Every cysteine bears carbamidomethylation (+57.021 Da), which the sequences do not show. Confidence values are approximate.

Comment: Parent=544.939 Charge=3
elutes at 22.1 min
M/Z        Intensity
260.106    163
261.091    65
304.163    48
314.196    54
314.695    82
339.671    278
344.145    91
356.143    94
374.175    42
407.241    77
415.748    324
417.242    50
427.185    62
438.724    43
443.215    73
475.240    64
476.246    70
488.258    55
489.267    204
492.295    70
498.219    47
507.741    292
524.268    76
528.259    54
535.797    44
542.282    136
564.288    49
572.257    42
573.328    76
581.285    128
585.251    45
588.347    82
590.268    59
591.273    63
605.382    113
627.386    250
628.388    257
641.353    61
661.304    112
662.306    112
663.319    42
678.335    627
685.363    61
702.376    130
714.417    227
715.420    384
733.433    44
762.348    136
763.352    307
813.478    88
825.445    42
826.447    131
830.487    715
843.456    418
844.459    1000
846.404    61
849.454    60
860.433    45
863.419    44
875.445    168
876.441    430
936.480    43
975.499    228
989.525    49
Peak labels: 524.268 = y3, 581.285 = y4, 678.335 = y5, 339.671 = y5++, 863.419 = y7, 542.282 = b5, 641.353 = b6, 661.304 = y5-NH3
Suggested sequence: VVVEDVEGQPGWYR
Match probability: 90%
Molecular formula: C74H109N19O23; Calculated mass: 1631.7944 Da; Precursor neutral mass: 1631.795 Da

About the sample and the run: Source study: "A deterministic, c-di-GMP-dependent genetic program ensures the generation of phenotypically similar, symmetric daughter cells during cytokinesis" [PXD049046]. The sample originates from Myxococcus xanthus. For digestion, trypsin was used. Mass spectrometer Orbitrap Exploris 480, fragmentation HCD.